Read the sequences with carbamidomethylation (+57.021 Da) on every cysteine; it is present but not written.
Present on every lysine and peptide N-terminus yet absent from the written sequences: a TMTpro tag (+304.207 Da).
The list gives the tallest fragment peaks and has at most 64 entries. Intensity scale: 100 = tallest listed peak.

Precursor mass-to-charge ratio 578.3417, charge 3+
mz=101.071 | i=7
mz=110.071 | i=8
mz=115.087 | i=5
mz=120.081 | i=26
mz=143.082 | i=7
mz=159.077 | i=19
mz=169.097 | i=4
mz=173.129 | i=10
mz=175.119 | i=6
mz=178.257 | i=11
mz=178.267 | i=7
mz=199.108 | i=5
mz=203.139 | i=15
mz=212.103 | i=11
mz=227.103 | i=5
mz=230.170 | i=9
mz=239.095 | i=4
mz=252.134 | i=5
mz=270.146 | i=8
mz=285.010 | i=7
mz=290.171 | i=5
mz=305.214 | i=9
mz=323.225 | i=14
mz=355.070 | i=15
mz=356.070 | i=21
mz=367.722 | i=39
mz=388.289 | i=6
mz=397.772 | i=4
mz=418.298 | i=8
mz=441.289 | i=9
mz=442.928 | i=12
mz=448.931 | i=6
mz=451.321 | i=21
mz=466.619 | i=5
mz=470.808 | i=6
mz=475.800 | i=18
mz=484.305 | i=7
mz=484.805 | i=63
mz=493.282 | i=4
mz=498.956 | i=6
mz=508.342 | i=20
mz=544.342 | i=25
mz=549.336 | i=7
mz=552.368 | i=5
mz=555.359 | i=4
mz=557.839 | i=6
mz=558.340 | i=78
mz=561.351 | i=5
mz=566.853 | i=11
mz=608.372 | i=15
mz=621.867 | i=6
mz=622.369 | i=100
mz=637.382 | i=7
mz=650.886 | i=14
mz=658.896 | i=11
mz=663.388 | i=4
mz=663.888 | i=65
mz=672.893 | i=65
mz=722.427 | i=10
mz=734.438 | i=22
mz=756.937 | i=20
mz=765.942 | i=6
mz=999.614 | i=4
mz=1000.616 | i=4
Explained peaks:
Q immonium 101.07
F immonium 120.08
int(SA) 159.08
y2 203.14
y3 290.17
whole tag 305.21
b2(2+) 397.77
b3(2+) 441.29
b4-18(2+) 475.80
b4(2+) 484.81
b5-18(2+) 549.34
b5(2+) 558.34
b6(2+) 622.37
b7-18(2+) 663.89
b7(2+) 672.89
b8(2+) 722.43
b9-18(2+) 756.94
b9(2+) 765.94
Best match: KGSSFQTVSAL - 99%
Mods: only the fixed ones; Chemical formula: C65[13C]14H131N15[15N]4O23; Error: +0.9 ppm; Explained intensity: 54%; Bond coverage: 8 of 10; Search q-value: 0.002; Observed mass: 1732.003 Da; Cleavage: one end was not made by the enzyme; Order not fixed by the main ion series: K1-G2, A10-L11

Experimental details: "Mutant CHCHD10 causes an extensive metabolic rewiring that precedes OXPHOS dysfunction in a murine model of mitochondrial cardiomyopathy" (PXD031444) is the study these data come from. In terms of species, the sample is from Mus musculus. Conditions of this sample: material: heart. For digestion, trypsin was used. Mass spectrometer: Orbitrap Fusion Lumos. Fragmentation method: HCD.